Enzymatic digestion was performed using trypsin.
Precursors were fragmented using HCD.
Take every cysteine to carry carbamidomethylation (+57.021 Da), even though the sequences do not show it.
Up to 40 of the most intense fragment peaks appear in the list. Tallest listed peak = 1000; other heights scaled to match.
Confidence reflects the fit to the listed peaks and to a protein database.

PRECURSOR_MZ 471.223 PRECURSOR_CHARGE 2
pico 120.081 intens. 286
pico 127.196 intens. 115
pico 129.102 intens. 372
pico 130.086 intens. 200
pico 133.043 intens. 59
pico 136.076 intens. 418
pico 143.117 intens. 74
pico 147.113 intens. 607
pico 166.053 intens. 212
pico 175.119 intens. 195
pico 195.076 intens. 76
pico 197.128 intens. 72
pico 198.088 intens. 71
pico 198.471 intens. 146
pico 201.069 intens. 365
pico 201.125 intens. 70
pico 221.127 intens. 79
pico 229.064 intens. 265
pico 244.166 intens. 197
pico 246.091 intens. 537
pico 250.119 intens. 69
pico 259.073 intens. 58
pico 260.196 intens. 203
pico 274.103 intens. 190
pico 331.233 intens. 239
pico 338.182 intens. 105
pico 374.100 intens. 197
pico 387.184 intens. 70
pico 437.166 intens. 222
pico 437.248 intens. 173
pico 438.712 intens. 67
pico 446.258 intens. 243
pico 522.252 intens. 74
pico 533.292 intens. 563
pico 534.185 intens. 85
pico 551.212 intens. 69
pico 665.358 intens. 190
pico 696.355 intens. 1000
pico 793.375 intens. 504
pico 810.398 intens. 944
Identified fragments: [(147.113, "y1 +K"), (260.196, "y2 +I"), (331.233, "y3 +A"), (446.258, "y4 +D"), (533.292, "y5 +S"), (696.355, "y6 +Y"), (810.398, "y7 +N"), (246.091, "b2 +MN"), (129.102, "y1-H2O"), (130.086, "y1-NH3"), (793.375, "y7-NH3"), (229.064, "b2-NH3"), (274.103, "internal SDA"), (387.184, "internal SDAI"), (437.166, "internal YSDA"), (136.076, "Y immonium")]
Assignment: MNYSDAIK - near certain, 99%
Modifications: none
Elemental formula: C40H64N10O14S
Cleavages seen: 7 of 7
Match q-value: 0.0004
Order taken from the database: none